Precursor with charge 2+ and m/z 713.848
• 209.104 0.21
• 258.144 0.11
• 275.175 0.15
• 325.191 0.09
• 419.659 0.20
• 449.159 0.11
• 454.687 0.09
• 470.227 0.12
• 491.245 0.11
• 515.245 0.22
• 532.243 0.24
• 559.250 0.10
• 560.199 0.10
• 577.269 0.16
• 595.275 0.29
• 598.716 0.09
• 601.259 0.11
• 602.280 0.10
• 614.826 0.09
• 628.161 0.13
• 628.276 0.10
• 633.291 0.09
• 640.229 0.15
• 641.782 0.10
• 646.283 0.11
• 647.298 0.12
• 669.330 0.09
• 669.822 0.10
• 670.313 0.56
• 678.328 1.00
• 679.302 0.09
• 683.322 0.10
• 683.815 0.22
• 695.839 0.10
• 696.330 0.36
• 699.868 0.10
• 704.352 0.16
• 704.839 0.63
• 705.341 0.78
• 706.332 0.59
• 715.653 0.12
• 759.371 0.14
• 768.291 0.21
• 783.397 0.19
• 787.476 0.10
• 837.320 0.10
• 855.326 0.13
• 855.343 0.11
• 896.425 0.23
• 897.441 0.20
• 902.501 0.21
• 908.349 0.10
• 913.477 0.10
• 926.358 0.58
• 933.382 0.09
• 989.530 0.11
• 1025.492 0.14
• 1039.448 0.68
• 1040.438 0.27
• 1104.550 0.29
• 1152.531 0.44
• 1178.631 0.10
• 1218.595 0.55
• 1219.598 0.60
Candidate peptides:
1. AHNDSDQSALIQK (99%)
Chemical formula: C58H95N19O23
Calculated mass: 1425.6848 Da
Share of listed intensity explained: 54%
Bond coverage: 11 of 12
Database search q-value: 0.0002
Observed mass: 1425.681 Da
Peptide ends: one end was not made by the enzyme
Labelled peaks: 209.104 b2 | 258.144 y2-NH3 | 275.175 y2 | 419.659 b8-NH3²⁺ | 454.687 b9-H2O²⁺ | 640.229 b6 | 669.330 y12-H2O²⁺ | 669.822 y12-NH3²⁺ | 678.328 y12²⁺ | 704.839 precursor-H2O²⁺ | 705.341 precursor-NH3²⁺ | 768.291 b7 | 787.476 y7 | 837.320 b8-H2O | 855.326 b8 | 902.501 y8 | 908.349 b9-H2O | 926.358 b9 | 989.530 y9 | 1039.448 b10 | 1104.550 y10 | 1152.531 b11 | 1218.595 y11 | 1219.598 y11 13C

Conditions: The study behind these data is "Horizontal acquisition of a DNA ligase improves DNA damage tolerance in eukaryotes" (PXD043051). Taxon: Adineta vaga. Conditions of this sample: material: whole animal soluble protein extract. Enzyme used for proteolysis: trypsin. Recorded on timsTOF Pro.